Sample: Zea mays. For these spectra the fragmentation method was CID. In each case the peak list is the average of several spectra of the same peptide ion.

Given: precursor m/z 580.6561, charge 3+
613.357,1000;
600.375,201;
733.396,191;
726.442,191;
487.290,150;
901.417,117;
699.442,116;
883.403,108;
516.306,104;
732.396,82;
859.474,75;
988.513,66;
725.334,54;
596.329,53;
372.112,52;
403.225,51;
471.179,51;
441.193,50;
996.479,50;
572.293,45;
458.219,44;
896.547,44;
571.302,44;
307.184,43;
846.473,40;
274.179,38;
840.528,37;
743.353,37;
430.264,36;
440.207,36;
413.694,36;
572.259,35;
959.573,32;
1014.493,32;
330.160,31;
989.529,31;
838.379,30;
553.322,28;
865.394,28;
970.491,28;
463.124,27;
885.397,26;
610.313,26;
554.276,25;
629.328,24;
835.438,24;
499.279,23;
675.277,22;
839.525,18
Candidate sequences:
1. QTLDLGDTGLLPLEVR - 0.99
Mods: none
Molecular formula: C76H130N20O26
Backbone bonds with an ion: 9 of 15
Peak labels: 613.357 is y5 | 726.442 is y6 | 901.417 is b9 | 883.403 is b9-18 | 516.306 is y4 | 725.334 is b7-18 | 596.329 is y5-17 | 403.225 is y3 | 441.193 is b4-17 | 996.479 is b10-18 | 458.219 is b4 | 896.547 is y8 | 571.302 is b5 | 307.184 is y5(2+) | 743.353 is b7 | 440.207 is b4-18 | 1014.493 is b10 | 330.160 is int TLD | 610.313 is b6-18 | 554.276 is b5-17 | 499.279 is y4-17 | 839.525 is y7